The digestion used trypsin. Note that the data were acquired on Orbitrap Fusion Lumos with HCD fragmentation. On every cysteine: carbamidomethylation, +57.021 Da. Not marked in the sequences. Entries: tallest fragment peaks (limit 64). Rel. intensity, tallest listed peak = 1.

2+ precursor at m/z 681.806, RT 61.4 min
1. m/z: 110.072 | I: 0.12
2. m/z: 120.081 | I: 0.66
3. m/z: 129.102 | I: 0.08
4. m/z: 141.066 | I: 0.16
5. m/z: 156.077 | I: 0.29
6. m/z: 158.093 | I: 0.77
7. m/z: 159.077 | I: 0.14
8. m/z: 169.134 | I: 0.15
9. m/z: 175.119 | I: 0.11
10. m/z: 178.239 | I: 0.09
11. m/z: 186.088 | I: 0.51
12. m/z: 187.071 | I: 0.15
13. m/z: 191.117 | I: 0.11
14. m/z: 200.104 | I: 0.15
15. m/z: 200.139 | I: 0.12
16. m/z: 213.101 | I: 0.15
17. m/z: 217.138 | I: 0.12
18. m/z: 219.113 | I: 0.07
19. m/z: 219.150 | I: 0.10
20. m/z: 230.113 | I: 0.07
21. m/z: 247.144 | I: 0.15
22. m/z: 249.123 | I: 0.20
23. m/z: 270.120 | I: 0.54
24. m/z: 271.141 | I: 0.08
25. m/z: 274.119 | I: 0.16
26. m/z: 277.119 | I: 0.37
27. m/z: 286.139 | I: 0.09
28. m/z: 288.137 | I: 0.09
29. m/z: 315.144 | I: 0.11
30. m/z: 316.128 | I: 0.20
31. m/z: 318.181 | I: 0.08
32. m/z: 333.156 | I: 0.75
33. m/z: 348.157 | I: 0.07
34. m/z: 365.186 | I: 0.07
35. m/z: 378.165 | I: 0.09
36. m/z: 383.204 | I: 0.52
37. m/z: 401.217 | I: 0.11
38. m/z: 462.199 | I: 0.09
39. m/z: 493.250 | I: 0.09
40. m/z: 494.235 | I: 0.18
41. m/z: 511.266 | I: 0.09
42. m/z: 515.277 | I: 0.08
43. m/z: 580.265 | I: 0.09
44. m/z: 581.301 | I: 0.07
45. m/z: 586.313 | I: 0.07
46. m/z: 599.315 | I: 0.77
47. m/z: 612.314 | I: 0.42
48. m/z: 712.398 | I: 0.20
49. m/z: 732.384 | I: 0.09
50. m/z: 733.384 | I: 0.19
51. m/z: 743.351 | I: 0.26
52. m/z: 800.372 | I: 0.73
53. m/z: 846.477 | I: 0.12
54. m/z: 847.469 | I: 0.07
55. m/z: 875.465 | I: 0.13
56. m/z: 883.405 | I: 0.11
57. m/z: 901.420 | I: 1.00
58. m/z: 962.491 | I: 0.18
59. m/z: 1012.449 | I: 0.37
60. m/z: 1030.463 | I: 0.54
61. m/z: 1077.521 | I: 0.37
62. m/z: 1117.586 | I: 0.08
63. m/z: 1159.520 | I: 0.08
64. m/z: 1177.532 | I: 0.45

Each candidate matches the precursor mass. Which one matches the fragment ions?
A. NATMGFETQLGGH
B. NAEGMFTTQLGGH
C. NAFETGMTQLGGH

The peptide is NAFETGMTQLGGH (C). Series b and y, matched ions: 8 for A, 8 for B and 14 for C.

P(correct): 99%
Matched peaks:
- 110.072: imm H
- 120.081: imm F
- 141.066: internal TG-H2O
- 156.077: y1
- 158.093: a2
- 159.077: internal TG
- 186.088: b2
- 191.117: internal AF-CO
- 213.101: y2
- 219.113: internal AF
- 230.113: internal TQ
- 249.123: internal FE-CO
- 270.120: y3
- 277.119: internal FE
- 315.144: b3-H2O
- 316.128: b3-NH3
- 333.156: b3
- 348.157: internal AFE
- 378.165: internal FET
- 383.204: y4
- 462.199: b4
- 494.235: y5-NH3
- 511.266: y5
- 580.265: y11-H2O^2
- 612.314: y6
- 743.351: y7
- 800.372: y8
- 883.405: y9-H2O
- 901.420: y9
- 1012.449: y10-H2O
- 1030.463: y10
- 1159.520: y11-H2O
- 1177.532: y11